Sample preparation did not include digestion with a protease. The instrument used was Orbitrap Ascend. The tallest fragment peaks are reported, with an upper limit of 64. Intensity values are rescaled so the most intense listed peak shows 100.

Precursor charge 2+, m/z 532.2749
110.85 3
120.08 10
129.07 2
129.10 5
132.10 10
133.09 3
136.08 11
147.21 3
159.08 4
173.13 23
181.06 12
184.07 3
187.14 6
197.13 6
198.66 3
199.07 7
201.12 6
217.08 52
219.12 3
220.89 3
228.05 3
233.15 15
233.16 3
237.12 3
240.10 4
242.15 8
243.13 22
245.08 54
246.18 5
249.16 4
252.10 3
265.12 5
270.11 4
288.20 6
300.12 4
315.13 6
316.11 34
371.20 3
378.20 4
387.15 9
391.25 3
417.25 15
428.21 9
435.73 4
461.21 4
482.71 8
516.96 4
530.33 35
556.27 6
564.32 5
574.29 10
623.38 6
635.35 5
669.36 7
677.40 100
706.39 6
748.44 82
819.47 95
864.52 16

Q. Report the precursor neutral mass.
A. Neutral mass: 1062.535 Da; formula: (m/z − 1.00728) × 2.

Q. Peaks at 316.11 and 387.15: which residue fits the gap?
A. The residue matching the gap of 71.04 is alanine (A), residue mass 71.04.

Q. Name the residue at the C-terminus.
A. That is leucine or isoleucine (L/I).

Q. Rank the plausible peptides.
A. DEAAFLERL
ID confidence: 99%

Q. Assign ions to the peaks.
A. 677.40: y5; 819.47: y7; 748.44: y6; 245.08: b2; 217.08: a2; 530.33: y4; 316.11: b3; 243.13: LE internal; 417.25: y3; 120.08: imm F; 132.10: y1; 387.15: b4; 288.20: y2

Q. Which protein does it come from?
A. Caldesmon (CALD1, Q05682), residues 92 to 100.

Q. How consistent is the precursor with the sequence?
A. The theoretical m/z is 532.2746, which gives an error of +0.6 ppm.

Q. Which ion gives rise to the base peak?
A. That's y5 at m/z 677.40, in other words the last 5 residues (FLERL), charge 1+.

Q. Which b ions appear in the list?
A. b2, b3 and b4.